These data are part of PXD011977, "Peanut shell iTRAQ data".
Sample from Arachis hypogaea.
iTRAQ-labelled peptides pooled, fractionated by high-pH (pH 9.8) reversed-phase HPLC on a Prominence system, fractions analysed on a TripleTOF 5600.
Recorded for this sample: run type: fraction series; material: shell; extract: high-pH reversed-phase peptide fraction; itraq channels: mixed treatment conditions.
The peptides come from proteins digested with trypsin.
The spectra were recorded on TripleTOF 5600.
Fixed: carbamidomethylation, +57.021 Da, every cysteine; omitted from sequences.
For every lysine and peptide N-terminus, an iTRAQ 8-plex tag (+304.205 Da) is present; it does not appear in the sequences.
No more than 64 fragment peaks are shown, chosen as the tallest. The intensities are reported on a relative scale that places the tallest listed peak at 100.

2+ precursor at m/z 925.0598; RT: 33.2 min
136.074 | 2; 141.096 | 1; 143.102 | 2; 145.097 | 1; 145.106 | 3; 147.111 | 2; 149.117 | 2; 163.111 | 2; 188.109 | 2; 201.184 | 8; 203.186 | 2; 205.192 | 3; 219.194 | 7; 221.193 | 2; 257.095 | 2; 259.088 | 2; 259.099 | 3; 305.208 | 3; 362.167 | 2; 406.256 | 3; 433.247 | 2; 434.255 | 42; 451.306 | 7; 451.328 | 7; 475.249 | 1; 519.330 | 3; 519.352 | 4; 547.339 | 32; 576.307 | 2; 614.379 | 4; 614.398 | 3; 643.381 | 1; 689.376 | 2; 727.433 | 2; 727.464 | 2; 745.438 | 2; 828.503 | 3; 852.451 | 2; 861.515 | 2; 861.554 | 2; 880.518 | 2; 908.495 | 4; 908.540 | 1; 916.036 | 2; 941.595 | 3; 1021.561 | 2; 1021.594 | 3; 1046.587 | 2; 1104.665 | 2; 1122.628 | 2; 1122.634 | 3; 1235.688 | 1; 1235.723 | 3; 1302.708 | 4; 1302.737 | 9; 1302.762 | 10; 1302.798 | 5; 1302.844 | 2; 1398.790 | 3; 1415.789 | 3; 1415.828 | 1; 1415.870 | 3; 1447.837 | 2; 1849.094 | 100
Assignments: y_2+ +YK (614.379) | y_3+ +L (727.464) | y_4+ +T (828.503) | y_5+ +I (941.595) | y_6+ +Y (1104.665) | y_8+ +PT (1302.762) | y_9+ +I (1415.828) | b_1+ +E (434.255) | b_2+ +I (547.339) | b_4+ +PT (745.438) | b_5+ +Y (908.495) | b_6+ +I (1021.594) | b_7+ +T (1122.634) | b_8+ +L (1235.723) | b_9+ +Y (1398.790) | y_8-NH3++ (643.381) | b_4-H2O+ (727.433) | a_1+ (406.256) | a_2+ (519.352) | p-H2O++ (916.036) | p+ (1849.094) | imm. Y (136.074)
Suggested sequence: EIPTYITLYK
Reliability: confident
Modifications: only the fixed ones
Calculated monoisotopic mass: 1848.0858 Da
Share of listed intensity explained: 66%
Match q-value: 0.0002
Order taken from the database: P3-T4